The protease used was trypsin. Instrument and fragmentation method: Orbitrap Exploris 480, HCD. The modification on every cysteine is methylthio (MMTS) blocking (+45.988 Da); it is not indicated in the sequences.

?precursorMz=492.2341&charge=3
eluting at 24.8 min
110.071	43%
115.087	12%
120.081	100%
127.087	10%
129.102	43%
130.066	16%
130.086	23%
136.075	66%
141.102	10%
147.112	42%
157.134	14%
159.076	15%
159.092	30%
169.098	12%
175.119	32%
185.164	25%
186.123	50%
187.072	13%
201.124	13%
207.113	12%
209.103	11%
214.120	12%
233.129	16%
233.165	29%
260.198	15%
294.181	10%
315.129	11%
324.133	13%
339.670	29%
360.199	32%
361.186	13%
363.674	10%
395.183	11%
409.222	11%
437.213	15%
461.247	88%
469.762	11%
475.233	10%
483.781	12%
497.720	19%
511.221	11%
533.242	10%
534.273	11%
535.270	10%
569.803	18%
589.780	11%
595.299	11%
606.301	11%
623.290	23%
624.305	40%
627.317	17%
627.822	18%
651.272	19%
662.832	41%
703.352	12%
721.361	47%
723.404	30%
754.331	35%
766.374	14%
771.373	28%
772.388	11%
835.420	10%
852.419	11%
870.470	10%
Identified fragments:
175.12  y1 +R
360.20  y3 +AN
461.25  y4 +T
624.31  y5 +Y
721.36  y6 +P
361.19  y6 2+
437.21  b4
623.29  b5 +W
754.33  b6 +M
606.30  y5-H2O
703.35  y6-H2O
201.12  a2
409.22  a4
595.30  a5
395.18  internal-AHW
110.07  Imm-H
136.08  Imm-Y
159.09  Imm-W
Candidate: LDAHWMPYTANR
Confidence: very strong, 99%
PTMs: none
Monoisotopic mass: 1473.6823 Da
Mass error: -1.3 ppm
Share of listed intensity explained: 38%
Cleavages seen: 7 of 11
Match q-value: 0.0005
Measured neutral mass: 1473.680 Da